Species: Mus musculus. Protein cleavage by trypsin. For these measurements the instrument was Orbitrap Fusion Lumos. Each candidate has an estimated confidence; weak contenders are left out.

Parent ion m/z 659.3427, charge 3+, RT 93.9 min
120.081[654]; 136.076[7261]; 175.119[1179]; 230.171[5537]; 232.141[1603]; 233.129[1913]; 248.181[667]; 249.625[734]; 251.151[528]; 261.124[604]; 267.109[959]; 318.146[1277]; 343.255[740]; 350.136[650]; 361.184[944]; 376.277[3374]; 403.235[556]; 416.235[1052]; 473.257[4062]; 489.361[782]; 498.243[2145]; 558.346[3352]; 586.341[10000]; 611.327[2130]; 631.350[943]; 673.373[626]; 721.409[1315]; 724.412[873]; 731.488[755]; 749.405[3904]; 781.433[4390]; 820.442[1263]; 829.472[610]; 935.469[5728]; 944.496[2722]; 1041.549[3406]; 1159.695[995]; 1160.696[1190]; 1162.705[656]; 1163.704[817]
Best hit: [+229.1629]-GEGLYADPYGLLHEGR
Confidence in the match: 99%
Could also be: none
Mods: a TMT 6/10/11-plex tag on the N-terminus
Formula: C86[13C]4H135N22[15N]O27
Theoretical neutral mass: 1975.0002 Da
Precursor error: +3.1 ppm
Share of listed intensity explained: 84%
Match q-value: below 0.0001
From protein: SRC kinase signaling inhibitor 1 (Srcin1, Q9QWI6)
Protein positions: 460-475
Precursor neutral mass: 1975.006 Da
Order not fixed by the main ion series: G1-E2
Fragment matches: 586.341 b4 | 136.076 immonium Y | 935.469 b7 | 230.171 whole tag | 781.433 y7 | 473.257 b3 | 749.405 b5 | 1041.549 y9 | 558.346 a4 | 944.496 y8 | 498.243 y4 | 611.327 y5 | 233.129 internal-PY-CO | 232.141 y2 | 721.409 a5 | 318.146 internal-PYG | 820.442 b6 | 175.119 y1 | 416.235 b2 | 267.109 internal-HE | 361.184 y3 | 724.412 y6 | 249.625 y4^2+ | 350.136 internal-YAD | 261.124 internal-PY | 251.151 internal-LH